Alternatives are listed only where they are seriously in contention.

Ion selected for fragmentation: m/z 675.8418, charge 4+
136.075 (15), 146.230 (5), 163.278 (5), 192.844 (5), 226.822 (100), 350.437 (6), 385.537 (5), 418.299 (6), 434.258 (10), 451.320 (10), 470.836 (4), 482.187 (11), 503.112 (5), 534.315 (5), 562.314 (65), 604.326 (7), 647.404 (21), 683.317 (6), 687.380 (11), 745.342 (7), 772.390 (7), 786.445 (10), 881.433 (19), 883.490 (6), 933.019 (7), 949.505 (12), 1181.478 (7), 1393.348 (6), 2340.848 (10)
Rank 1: [TMTpro]-SPDYNYLPGPDDIYVSPSQIR
Match probability: 0.90
PTMs: a TMTpro tag on the N-terminus
Monoisotopic mass: 2699.3404 Da
Precursor error: -0.8 ppm
Share of listed intensity explained: 24%
Bonds covered: 6 of 20
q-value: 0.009
Source protein: Transcription termination factor Rho (rho, Q6MRL2)
Position in protein: 231-251
Taxon: Bdellovibrio bacteriovorus
Labelled peaks:
136.08	imm(Y)
482.19	internal PGPDD
604.33	b3
687.38	y6
772.39	y14++
786.45	y7
881.43	b5
949.51	y8

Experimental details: Taxon: Bdellovibrio bacteriovorus HD100. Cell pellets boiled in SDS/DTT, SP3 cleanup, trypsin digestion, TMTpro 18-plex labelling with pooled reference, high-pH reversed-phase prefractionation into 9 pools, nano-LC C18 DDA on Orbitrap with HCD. Experimental condition: strain: HD100 and K-12 MG1655; material: cell pellet; genotype: wild type; medium: Ca/HEPES buffer. Enzyme used for proteolysis: trypsin. The mass spectrometer was Orbitrap Fusion Lumos.